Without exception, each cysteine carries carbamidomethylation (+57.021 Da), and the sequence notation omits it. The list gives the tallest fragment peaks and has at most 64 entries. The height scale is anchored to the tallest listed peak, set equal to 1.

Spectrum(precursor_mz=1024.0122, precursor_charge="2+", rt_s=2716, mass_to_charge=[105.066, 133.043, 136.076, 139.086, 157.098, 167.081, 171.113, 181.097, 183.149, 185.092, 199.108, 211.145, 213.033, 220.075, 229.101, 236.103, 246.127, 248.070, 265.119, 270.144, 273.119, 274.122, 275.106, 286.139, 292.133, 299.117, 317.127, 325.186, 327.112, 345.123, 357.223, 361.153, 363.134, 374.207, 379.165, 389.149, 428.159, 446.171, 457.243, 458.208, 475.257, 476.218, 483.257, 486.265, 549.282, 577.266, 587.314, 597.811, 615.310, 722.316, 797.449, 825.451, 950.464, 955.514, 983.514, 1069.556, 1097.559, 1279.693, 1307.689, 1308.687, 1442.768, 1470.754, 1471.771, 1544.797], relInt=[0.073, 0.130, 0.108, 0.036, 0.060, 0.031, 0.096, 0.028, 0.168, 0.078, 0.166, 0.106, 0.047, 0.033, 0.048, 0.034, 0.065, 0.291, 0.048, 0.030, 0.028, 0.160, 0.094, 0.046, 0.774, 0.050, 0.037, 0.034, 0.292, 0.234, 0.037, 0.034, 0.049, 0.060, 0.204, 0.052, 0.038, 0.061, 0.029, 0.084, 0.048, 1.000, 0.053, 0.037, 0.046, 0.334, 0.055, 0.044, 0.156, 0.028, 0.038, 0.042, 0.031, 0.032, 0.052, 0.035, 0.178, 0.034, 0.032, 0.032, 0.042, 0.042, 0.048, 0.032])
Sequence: SIREEPLSANPLYTPSCL (confidence 99%)
Formula: C89H143N23O30S
Monoisotopic mass: 2046.0092 Da
Mass error: +0.3 ppm
Intensity explained: 87%
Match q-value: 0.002
Peptide ends: one end was not made by the enzyme
Residues the ladder does not order: S1-R3, P6-L7, S8-A9, C17-L18
Ions assigned: 133.043 imm. C(cam), 136.076 imm. Y, 157.098 int(PS-CO), 167.081 int(PS-H2O), 171.113 int(TP-CO), 181.097 int(TP-H2O), 183.149 int(PL-CO), 185.092 int(PS), 199.108 int(TP), 211.145 int(PL), 220.075 int(SC-CO), 248.070 int(SC), 265.119 int(YT), 273.119 int(SAN), 274.122 y2-H2O, 286.139 int(TPS), 292.133 y2, 325.186 int(NPL), 327.112 int(PSC-H2O), 345.123 int(PSC), 357.223 b3, 361.153 y3-H2O, 374.207 int(PLY), 379.165 y3, 446.171 int(TPSC), 458.208 y4-H2O, 475.257 int(PLYT), 476.218 y4, 483.257 b9-H2O²⁺, 486.265 b4, 549.282 b10²⁺, 577.266 y5, 587.314 a5, 597.811 b11²⁺, 615.310 b5, 722.316 y6-H2O, 797.449 a7, 825.451 b7, 950.464 y8, 983.514 b9, 1097.559 b10, 1279.693 a12, 1307.689 b12, 1308.687 b12 13C, 1442.768 a13, 1470.754 b13

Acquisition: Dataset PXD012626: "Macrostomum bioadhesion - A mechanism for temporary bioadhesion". The material is from Macrostomum lignano. Experimental condition: strain: DV1. Digestion: trypsin. Acquired on Q Exactive with HCD.